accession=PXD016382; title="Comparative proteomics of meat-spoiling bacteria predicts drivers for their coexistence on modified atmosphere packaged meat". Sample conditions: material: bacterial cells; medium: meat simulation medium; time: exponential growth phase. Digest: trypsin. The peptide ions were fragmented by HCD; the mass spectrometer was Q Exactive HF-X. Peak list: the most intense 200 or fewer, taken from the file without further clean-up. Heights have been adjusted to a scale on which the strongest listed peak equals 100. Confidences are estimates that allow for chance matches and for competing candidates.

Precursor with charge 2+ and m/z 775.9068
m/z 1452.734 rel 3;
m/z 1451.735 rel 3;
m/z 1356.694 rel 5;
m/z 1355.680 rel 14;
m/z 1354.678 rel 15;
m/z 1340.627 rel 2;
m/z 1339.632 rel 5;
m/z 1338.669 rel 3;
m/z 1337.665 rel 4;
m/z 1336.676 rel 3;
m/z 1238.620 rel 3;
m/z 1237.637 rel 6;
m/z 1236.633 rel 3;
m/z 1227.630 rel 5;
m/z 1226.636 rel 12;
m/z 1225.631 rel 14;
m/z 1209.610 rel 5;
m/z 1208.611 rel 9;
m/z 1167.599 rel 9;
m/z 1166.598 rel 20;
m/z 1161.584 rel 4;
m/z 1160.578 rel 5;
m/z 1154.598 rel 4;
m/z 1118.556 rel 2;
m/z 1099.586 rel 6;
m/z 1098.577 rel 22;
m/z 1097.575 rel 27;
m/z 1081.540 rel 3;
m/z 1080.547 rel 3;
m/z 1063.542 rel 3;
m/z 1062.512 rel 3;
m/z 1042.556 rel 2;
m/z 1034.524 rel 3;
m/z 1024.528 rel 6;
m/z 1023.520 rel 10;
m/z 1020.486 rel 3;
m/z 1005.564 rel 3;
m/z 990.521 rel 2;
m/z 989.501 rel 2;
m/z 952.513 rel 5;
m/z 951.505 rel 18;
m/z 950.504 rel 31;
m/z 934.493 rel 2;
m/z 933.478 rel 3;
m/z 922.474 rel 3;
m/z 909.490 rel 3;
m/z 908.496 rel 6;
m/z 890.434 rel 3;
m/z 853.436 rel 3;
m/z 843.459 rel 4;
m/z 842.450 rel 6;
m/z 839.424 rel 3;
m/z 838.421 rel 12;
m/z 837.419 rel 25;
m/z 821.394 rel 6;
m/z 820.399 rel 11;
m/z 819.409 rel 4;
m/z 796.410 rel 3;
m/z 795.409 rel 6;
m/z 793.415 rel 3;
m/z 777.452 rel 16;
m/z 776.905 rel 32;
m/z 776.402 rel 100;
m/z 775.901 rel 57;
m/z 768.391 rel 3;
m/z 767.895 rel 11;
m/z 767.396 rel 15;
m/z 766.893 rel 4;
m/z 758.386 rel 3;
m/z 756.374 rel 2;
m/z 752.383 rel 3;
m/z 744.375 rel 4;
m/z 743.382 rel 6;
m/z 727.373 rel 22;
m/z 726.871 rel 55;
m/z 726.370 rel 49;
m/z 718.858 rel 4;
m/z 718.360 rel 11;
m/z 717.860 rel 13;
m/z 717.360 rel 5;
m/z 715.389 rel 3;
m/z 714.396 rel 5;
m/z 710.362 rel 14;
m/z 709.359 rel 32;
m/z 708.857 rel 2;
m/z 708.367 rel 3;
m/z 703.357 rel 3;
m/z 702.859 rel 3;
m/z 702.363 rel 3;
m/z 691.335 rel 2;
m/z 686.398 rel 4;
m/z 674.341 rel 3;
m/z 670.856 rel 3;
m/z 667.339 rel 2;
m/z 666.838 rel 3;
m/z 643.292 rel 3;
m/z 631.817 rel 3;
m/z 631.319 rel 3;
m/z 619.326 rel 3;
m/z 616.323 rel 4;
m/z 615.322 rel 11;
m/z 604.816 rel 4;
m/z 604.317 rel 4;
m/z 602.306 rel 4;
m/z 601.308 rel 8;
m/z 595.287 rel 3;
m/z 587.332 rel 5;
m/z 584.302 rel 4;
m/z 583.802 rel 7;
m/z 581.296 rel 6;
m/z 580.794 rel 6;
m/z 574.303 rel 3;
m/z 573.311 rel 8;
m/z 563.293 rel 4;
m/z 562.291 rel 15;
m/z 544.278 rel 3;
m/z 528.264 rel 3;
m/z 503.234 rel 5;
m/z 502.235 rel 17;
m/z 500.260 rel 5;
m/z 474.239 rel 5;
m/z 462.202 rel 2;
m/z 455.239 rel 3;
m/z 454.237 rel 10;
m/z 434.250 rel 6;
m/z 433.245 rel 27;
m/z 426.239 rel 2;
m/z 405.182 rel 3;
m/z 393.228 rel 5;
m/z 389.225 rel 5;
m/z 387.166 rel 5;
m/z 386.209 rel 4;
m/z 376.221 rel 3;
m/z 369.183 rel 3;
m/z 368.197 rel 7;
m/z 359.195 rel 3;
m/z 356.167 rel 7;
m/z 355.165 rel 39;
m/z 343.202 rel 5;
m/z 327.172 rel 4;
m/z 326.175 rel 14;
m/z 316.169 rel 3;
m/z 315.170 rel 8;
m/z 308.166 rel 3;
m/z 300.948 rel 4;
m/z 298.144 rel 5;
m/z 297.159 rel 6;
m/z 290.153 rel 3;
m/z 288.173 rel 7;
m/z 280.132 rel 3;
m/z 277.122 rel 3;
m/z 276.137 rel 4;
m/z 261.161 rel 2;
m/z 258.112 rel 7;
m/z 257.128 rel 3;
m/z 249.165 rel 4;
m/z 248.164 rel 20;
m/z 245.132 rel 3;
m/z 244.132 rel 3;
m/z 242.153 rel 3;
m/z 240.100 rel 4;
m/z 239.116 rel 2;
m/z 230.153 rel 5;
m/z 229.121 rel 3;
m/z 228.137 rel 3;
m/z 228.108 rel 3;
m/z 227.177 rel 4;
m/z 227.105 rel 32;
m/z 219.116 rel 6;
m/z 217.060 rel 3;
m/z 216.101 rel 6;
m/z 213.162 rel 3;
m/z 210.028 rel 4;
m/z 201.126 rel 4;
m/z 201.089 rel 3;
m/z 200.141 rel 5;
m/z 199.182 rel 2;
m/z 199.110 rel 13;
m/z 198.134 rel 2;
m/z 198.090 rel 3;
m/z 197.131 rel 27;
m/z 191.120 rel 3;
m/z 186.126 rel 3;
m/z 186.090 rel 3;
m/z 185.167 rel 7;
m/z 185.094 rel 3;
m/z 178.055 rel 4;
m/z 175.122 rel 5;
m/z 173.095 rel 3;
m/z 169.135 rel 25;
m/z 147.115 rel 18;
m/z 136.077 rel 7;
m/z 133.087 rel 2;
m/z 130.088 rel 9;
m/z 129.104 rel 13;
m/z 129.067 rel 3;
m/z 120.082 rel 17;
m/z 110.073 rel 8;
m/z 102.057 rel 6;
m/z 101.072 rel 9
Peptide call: VPEQFLQFEGQTK (prob. 99%)
Modified residues: none | Chemical formula: C71H107N17O22 | Monoisotopic mass: 1549.7777 Da | Precursor error: +13.8 ppm | Observed mass: 1549.799 Da | Order not fixed by the main ion series: none
Fragment annotation:
147.12: y1
248.16: y2
376.22: y3
433.25: y4
562.29: y5
709.36: y6
837.42: y7
950.50: y8
1097.58: y9
1225.63: y10
1354.68: y11
1451.74: y12
726.37: y12^2
197.13: b2
326.18: b3
454.24: b4
601.31: b5
714.40: b6
842.45: b7
1118.56: b9
129.10: y1-H2O
130.09: y1-NH3
230.15: y2-H2O
359.20: y3-NH3
544.28: y5-H2O
819.41: y7-H2O
820.40: y7-NH3
933.48: y8-NH3
1080.55: y9-NH3
1208.61: y10-NH3
604.32: y10-H2O^2
1336.68: y11-H2O
717.36: y12-H2O^2
717.86: y12-NH3^2
308.17: b3-H2O
169.14: a2
426.24: a4
573.31: a5
686.40: a6
766.89: prec-H2O^2
767.40: prec-NH3^2
775.90: prec^2
186.09: int(GQ)
199.11: int(PE-CO)
227.11: int(PE)
240.10: int(EQ-H2O)
242.15: int(LQ)
258.11: int(EQ)
261.16: int(FL)
276.14: int(QF)
277.12: int(FE)
355.17: int(PEQ)
389.23: int(QFL)
405.18: int(EQF)
462.20: int(QFEG)
502.24: int(PEQF)
615.32: int(PEQFL)
743.38: int(PEQFLQ)
101.07: imm(Q)
102.06: imm(E)
120.08: imm(F)
198.13: b2+i
228.11: int(PE)+i
249.17: y2+i
356.17: int(PEQ)+i
434.25: y4+i
455.24: b4+i
503.23: int(PEQF)+i
563.29: y5+i
602.31: b5+i
604.82: y10-H2O^2+i
616.32: int(PEQFL)+i
710.36: y6+i
718.36: y12-NH3^2+i
718.86: y12-NH3^2+2i
726.87: y12^2+i
727.37: y12^2+2i
767.90: prec-NH3^2+i
768.39: prec-NH3^2+2i
776.40: prec^2+i
776.91: prec^2+2i
838.42: y7+i
839.42: y7+2i
843.46: b7+i
951.51: y8+i
952.51: y8+2i
1098.58: y9+i
1099.59: y9+2i
1209.61: y10-NH3+i
1226.64: y10+i
1227.63: y10+2i
1355.68: y11+i
1356.69: y11+2i
1452.73: y12+i